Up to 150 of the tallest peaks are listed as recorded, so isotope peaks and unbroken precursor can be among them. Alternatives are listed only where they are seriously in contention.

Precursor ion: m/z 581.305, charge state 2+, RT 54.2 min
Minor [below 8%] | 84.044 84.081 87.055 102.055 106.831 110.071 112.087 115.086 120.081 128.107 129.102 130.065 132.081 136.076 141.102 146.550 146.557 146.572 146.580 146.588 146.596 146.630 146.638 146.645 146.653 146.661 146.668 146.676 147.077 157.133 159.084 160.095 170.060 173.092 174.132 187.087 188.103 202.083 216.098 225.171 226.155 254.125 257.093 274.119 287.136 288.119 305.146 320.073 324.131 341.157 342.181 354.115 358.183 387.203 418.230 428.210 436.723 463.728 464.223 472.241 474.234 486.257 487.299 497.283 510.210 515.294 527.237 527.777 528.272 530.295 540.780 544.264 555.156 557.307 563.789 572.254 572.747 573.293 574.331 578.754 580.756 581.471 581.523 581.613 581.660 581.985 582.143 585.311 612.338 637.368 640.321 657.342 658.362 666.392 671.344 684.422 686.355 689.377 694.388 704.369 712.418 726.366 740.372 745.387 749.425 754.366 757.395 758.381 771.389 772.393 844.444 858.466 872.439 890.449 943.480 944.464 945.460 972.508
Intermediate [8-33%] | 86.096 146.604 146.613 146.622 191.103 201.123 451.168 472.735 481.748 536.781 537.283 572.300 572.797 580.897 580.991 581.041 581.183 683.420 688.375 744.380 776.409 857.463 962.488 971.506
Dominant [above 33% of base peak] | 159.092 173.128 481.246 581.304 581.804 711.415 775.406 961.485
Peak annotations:
y2: 191.103
y3: 305.146
y4: 418.230
y5: 574.331
y6: 688.375
y7: 775.406
y8: 961.485
y8(2+): 481.246
b2: 201.123
b3: 387.203
b4: 474.234
b6: 744.380
b7: 857.463
b8: 971.506
b8(2+): 486.257
b9(2+): 536.781
y2-H2O: 173.092
y3-H2O: 287.136
y3-NH3: 288.119
y5-NH3: 557.307
y6-NH3: 671.344
y7-H2O: 757.395
y7-NH3: 758.381
y8-H2O: 943.480
y8-NH3: 944.464
y8-H2O(2+): 472.241
y8-NH3(2+): 472.735
b6-H2O: 726.366
b9-H2O(2+): 527.777
a2: 173.128
precursor-H2O(2+): 572.300
precursor(2+): 581.304
internal NT-CO: 188.103
internal SN: 202.083
internal NT: 216.098
internal WS: 274.119
internal SNR: 358.183
internal WSNR: 544.264
imm. L/I: 86.096
imm. N: 87.055
imm. R-NH3: 112.087
imm. W: 159.092
imm. W iso1: 160.095
a2 iso1: 174.132
y8(2+) iso1: 481.748
b9(2+) iso1: 537.283
precursor-H2O(2+) iso1: 572.797
precursor-H2O(2+) iso2: 573.293
y6 iso1: 689.377
b6 iso1: 745.387
y7 iso1: 776.409
b7 iso1: 858.466
y8-NH3 iso1: 945.460
y8 iso1: 962.488
b8 iso1: 972.508
Possible peptides:
* SLWSNRINTA (0.99)
PTMs: none | Bond coverage: 8 of 9 | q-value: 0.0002 | From protein: Integrator complex subunit 13 (INTS13, Q9NVM9) | Protein positions: 655-664

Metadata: Species of origin: Homo sapiens. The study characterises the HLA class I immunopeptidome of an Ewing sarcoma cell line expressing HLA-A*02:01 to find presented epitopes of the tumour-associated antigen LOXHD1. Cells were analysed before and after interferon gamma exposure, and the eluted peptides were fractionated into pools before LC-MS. The sample: run type: fraction series; strain: SK-N-MC expressing HLA-A*02:01; material: cells; health: Ewing sarcoma; treatment: interferon gamma; dose: 100 IU/mL; time: 24 h; extract: HLA class I peptides (bb7.2 immunoprecipitation); fraction: 9. Digestion protocol: none (no protease). Instrument = Orbitrap Fusion; fragmentation = HCD.